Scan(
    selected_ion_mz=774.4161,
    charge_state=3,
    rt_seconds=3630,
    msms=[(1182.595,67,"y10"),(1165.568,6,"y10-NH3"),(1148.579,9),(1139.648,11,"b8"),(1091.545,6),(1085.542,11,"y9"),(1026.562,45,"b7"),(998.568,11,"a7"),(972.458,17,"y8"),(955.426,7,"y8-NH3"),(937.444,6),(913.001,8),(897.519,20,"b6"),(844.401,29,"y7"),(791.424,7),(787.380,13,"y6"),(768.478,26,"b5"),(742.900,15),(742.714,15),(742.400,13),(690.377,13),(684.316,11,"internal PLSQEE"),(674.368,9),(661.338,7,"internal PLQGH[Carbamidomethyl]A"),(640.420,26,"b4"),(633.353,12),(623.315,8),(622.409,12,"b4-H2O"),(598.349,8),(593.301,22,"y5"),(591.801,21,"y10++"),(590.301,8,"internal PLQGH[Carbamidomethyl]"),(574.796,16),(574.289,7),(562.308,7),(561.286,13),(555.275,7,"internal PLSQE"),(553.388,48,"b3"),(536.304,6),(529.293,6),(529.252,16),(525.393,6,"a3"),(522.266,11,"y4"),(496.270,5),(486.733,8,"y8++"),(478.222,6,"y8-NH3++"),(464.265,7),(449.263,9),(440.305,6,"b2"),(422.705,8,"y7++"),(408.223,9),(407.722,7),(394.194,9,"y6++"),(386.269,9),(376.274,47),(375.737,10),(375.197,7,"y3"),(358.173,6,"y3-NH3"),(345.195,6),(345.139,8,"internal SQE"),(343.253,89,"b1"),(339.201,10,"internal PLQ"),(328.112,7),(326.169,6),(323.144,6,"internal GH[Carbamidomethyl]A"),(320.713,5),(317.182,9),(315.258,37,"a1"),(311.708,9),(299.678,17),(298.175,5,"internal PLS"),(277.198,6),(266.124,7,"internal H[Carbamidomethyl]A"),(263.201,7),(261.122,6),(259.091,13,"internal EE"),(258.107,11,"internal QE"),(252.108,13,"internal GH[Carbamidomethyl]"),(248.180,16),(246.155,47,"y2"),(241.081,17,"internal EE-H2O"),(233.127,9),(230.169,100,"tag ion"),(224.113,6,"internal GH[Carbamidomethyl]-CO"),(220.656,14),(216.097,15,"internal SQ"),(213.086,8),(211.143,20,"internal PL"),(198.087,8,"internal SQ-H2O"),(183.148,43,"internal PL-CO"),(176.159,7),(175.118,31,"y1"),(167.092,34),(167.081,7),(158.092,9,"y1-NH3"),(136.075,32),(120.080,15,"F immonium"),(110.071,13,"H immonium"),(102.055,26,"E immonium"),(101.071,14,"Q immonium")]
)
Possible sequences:
- [TMT6plex]-IPLSQEEIPLQGH[Carbamidomethyl]AFEAR, probability 90%
Formula: C101[13C]4H166N27[15N]O31; Explained intensity: 68%; Observed mass: 2320.226 Da; Residues whose order the peaks leave open: none

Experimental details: The sample comes from Mus musculus. Conditions of this sample: material: CD4+ T cell blasts; extract: streptavidin affinity purification; mixed: p110δ-AviTag vs control pull-down, unstimulated vs TCR-stimulated. Digest: trypsin. Fragmentation was carried out by HCD, with Q Exactive Plus as the instrument.